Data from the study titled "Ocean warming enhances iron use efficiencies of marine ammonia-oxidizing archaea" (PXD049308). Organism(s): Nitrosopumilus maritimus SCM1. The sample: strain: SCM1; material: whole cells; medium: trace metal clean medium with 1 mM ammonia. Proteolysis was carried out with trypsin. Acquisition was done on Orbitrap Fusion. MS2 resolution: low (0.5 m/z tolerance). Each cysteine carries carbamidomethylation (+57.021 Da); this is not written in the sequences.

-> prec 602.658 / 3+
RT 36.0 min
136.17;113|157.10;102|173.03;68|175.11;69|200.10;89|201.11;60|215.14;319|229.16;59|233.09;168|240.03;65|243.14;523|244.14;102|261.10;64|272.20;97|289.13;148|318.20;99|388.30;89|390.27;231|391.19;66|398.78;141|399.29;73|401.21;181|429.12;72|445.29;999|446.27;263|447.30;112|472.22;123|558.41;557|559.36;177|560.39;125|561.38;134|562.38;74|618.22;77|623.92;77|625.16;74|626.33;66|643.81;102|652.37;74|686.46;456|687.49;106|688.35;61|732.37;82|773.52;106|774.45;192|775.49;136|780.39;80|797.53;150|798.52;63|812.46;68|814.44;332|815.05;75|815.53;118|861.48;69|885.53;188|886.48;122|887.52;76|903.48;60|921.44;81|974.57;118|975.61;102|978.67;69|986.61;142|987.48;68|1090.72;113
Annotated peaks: 136.17 is imm Y, 157.10 is y1-H2O, 175.11 is y1, 215.14 is a2, 243.14 is b2, 272.20 is y2-NH3, 289.13 is y2, 388.30 is y3, 390.27 is b3, 391.19 is b3 M+1, 445.29 is y4, 446.27 is y4 M+1, 558.41 is y5, 559.36 is y5 M+1, 623.92 is y11++, 652.37 is y12++, 686.46 is y6, 687.49 is y6 M+1, 773.52 is y14-H2O++, 797.53 is y7-NH3, 798.52 is y7-NH3 M+1, 814.44 is y7, 885.53 is y8, 886.48 is y8 M+1, 903.48 is b8-H2O, 921.44 is b8, 974.57 is b9-H2O, 986.61 is y9, 987.48 is y9 M+1
Peptide matches: {"IEFLGPYTAQQIGVNR": "high, 99%"}
PTMs: none | Calculated monoisotopic mass: 1804.9472 Da | Cleavages seen: 13 of 15 | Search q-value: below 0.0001 | Protein match: Uncharacterized protein (Nmar_0067, A9A558) | Observed mass: 1804.952 Da